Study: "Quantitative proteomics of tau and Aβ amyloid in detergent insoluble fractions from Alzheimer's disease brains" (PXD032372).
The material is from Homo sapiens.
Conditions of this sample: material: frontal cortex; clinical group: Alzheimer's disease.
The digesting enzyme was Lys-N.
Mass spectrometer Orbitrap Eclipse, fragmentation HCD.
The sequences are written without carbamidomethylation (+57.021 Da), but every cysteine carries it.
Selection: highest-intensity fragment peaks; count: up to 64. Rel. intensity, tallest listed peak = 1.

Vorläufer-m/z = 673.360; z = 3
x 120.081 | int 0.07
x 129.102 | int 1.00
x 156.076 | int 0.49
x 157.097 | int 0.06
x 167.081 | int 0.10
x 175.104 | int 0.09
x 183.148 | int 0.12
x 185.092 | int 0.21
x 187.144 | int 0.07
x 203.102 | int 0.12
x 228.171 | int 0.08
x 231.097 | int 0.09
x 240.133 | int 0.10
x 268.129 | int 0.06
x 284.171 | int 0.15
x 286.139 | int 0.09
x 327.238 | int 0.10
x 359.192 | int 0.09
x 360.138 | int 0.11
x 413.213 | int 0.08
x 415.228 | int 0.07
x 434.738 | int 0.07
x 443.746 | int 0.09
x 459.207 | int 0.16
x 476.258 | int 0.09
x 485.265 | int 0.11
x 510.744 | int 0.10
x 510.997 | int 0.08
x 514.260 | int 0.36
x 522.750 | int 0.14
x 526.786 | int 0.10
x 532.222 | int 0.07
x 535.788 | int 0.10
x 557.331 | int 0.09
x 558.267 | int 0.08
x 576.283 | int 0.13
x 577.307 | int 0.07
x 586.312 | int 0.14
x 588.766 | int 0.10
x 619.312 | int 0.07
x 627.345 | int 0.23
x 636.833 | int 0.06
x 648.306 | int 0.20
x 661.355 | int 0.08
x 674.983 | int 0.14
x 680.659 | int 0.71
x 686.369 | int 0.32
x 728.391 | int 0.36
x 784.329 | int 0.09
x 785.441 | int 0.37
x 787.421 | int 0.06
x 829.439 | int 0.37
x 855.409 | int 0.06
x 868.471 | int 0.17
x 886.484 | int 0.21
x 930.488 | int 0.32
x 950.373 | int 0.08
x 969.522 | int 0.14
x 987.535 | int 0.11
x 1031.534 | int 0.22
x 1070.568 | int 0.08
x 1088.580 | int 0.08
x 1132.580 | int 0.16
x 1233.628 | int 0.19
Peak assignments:
m/z 156.076: y1 +H
m/z 284.171: y2 +K
m/z 413.213: y3 +E
m/z 514.260: y4 +T
m/z 627.345: y5 +I
m/z 728.391: y6 +T
m/z 829.439: y7 +T
m/z 930.488: y8 +T
m/z 1031.534: y9 +T
m/z 1132.580: y10 +T
m/z 1233.628: y11 +T
m/z 228.171: b2 +KV
m/z 327.238: b3 +V
m/z 557.331: b5 +TE
m/z 686.369: b6 +E
m/z 785.441: b7 +V
m/z 886.484: b8 +T
m/z 443.746: b8²⁺
m/z 987.535: b9 +T
m/z 1088.580: b10 +T
m/z 868.471: b8-H2O
m/z 434.738: b8-H2O²⁺
m/z 969.522: b9-H2O
m/z 485.265: b9-H2O²⁺
m/z 1070.568: b10-H2O
m/z 535.788: b10-H2O²⁺
m/z 586.312: b11-H2O²⁺
m/z 636.833: b12-H2O²⁺
m/z 185.092: internal TT-H2O
m/z 203.102: internal TT
m/z 231.097: internal TE
m/z 359.192: internal TEK
m/z 360.138: internal TEE
m/z 459.207: internal VTEE
Interpretation: KVVTEEVTTTTTTITEKH
Match confidence: 0.99
Competing matches: none
Modifications: none
Molecular formula: C86H148N22O33
Monoisotopic mass: 2017.0579 Da
Share of listed intensity explained: 58%
Bond coverage: 15 of 17
Protein: Ankyrin-2 (ANK2, Q01484)
Position in protein: 814-831
Observed mass: 2017.058 Da
Residues whose order the peaks leave open: K1-V2, T4-E5